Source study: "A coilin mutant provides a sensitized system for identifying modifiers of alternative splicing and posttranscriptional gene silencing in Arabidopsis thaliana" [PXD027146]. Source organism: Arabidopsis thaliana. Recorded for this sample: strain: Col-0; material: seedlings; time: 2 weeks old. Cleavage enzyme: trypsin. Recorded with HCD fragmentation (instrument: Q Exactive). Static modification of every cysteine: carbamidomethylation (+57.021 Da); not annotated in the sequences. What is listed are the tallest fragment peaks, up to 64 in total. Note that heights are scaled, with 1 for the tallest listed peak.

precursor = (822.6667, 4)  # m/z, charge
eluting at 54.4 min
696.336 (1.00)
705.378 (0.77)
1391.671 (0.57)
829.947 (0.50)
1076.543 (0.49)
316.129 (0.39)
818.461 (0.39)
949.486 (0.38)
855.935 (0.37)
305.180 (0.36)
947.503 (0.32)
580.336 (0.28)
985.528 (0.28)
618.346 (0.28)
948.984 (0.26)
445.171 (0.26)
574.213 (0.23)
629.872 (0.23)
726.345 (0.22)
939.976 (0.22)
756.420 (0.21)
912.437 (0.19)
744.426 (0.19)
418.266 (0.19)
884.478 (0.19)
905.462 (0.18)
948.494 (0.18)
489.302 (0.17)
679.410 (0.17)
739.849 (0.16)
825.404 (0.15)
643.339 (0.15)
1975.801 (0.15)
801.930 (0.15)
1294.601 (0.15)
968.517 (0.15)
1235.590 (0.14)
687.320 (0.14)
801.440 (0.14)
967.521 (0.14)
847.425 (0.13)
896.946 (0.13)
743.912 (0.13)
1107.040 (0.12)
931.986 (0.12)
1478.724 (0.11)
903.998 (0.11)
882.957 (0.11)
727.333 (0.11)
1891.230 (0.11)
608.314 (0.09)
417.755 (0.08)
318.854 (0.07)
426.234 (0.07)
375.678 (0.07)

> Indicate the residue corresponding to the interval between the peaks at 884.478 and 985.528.
Observed difference: 101.050. Matching residue: threonine (T). Residue mass: 101.048.

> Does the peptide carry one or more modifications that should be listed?
Yes, it carries dioxidation on W20.

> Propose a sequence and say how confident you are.
1. LSANKELQTPAKENGEVSPW(diox)EELSEALSAK (confidence 90%)

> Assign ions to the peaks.
y3 = 305.18 | y4 = 418.27 | y5 = 489.30 | y6 = 618.35 | y7 = 705.38 | y8 = 818.46 | y9 = 947.50 | y10 = 1076.54 | y11 = 1294.60 | y12 = 1391.67 | y12(2+) = 696.34 | y13(2+) = 739.85 | b6 = 643.34 | b7 = 756.42 | b8 = 884.48 | b9 = 985.53 | b16(2+) = 855.94 | b17(2+) = 905.46 | b18(2+) = 948.98 | b22(2+) = 1235.59 | y8-NH3 = 801.44 | b9-H2O = 967.52 | b16-NH3(2+) = 847.43 | b17-NH3(2+) = 896.95 | b18-H2O(2+) = 939.98 | int(PW(diox)) = 316.13 | int(PAKE) = 426.23 | int(PW(diox)E) = 445.17 | int(PW(diox)EE) = 574.21 | b18(2+) iso1 = 949.49 | b9-H2O iso1 = 968.52

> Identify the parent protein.
Coilin (COIL, Q8RWK8), residues 534 to 563.

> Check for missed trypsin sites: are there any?
Uncut after K5 and K12; total 2.

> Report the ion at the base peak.
The ion y12(2+) accounts for m/z 696.336: the last 12 residues (PWEELSEALSAK), charge 2+.